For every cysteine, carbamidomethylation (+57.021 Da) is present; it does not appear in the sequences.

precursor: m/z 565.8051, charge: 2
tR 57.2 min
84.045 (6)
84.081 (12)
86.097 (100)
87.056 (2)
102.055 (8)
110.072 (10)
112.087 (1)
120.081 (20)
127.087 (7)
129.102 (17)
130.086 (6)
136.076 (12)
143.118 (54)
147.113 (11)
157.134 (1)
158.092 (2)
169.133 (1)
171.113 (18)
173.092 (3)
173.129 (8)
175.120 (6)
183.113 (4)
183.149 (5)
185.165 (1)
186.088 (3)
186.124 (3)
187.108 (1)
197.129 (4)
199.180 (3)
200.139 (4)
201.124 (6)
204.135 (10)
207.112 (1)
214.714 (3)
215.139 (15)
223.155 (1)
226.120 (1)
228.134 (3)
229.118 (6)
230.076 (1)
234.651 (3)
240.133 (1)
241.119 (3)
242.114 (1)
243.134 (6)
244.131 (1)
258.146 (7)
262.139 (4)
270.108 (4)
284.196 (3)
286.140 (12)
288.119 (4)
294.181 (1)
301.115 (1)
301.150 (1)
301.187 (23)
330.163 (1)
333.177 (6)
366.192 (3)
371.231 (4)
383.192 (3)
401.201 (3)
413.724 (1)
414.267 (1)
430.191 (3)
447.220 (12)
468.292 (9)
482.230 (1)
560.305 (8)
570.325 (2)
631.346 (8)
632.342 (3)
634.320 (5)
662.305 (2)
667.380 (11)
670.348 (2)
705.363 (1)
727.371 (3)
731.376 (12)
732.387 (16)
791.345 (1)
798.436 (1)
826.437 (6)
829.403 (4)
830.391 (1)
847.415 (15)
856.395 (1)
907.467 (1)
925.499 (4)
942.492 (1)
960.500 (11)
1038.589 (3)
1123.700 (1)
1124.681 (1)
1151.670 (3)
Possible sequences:
#1 GILDTAINADK [0.99]
Molecular formula: C48H83N13O18 | Precursor error: -2.0 ppm | Neutral mass: 1129.596 Da | Order not shown by the fragments: G1-I2
Peaks accounted for: 147.11 y1 | 262.14 y2 | 333.18 y3 | 447.22 y4 | 560.31 y5 | 631.35 y6 | 732.39 y7 | 847.42 y8 | 960.50 y9 | 171.11 b2 | 284.20 b3 | 798.44 b8 | 129.10 y1-H2O | 130.09 y1-NH3 | 244.13 y2-H2O | 430.19 y4-NH3 | 829.40 y8-H2O | 830.39 y8-NH3 | 942.49 y9-H2O | 143.12 a2 | 158.09 internal-NA-CO | 173.09 internal-TA | 186.09 internal-NA | 200.14 internal-IN-CO | 201.12 internal-LD-CO | 228.13 internal-IN | 229.12 internal-LD | 270.11 internal-DTA-H2O | 288.12 internal-DTA | 301.12 internal-NAD | 330.16 internal-LDT | 401.20 internal-LDTA | 84.08 imm(K-NH3) | 86.10 imm(L/I) | 87.06 imm(N)
Probably co-isolated: M(ox)RGPGFEEFYPPVR/3 at m/z 566.61, with 175.12 y1 | 468.29 y4 | 662.31 b6 | 791.35 b7 | 907.47 y7

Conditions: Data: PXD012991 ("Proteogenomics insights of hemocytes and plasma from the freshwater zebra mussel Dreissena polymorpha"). The sample was prepared from Dreissena polymorpha. Digestion: trypsin. Instrument of acquisition: Q Exactive.